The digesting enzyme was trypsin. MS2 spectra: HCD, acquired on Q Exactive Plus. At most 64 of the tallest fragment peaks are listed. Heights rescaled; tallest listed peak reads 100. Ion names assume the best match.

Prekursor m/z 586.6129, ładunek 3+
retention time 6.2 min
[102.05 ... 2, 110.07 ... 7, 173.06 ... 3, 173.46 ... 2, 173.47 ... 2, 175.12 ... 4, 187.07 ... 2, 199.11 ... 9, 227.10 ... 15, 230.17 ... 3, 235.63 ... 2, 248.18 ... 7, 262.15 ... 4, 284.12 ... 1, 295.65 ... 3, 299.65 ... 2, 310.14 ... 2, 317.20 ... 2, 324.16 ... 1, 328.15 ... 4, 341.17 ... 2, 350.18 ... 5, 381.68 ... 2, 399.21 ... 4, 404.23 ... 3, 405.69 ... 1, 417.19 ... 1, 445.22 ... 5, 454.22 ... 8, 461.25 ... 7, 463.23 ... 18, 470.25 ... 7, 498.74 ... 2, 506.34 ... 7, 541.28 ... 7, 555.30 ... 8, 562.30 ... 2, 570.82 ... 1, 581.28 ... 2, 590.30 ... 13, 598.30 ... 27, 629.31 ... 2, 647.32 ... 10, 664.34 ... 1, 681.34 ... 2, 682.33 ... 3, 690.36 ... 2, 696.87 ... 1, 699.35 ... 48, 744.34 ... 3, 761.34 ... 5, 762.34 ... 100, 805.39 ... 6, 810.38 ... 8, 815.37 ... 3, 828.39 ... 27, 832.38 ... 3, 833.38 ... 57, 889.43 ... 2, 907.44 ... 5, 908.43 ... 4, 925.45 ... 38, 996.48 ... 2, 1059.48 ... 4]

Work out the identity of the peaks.
175.12 y1 +R, 262.15 y2 +S, 399.21 y3 +H, 470.25 y4 +A, 235.63 y4^2, 541.28 y5 +A, 598.30 y6 +G, 299.65 y6^2, 699.35 y7 +T, 350.18 y7^2, 828.39 y8 +E, 925.45 y9 +P, 463.23 y9^2, 996.48 y10 +A, 498.74 y10^2, 317.20 b1 +[TMT6plex]-S, 404.23 b2 +S, 461.25 b3 +G, 590.30 b4 +E, 647.32 b5 +G, 762.34 b6 +D, 833.38 b7 +A, 1059.48 b9 +PE, 581.28 y6-NH3, 681.34 y7-H2O, 682.33 y7-NH3, 341.17 y7-H2O^2, 810.38 y8-H2O, 405.69 y8-H2O^2, 907.44 y9-H2O, 908.43 y9-NH3, 454.22 y9-H2O^2, 629.31 b5-H2O, 744.34 b6-H2O, 815.37 b7-H2O, 562.30 a4, 805.39 a7, 173.06 internal GD, 187.07 internal GE, 199.11 internal PE-CO, 227.10 internal PE, 284.12 internal DAP, 310.14 internal PET-H2O, 328.15 internal PET, 102.05 imm. E, 110.07 imm. H, 230.17 tag ion

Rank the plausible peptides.
[TMT6plex]-SSGEGDAPETGAAHSR - secure

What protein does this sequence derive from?
Uncharacterized protein (CTHT_0053670, G0SBI2, Chaetomium thermophilum), residues 128 to 143.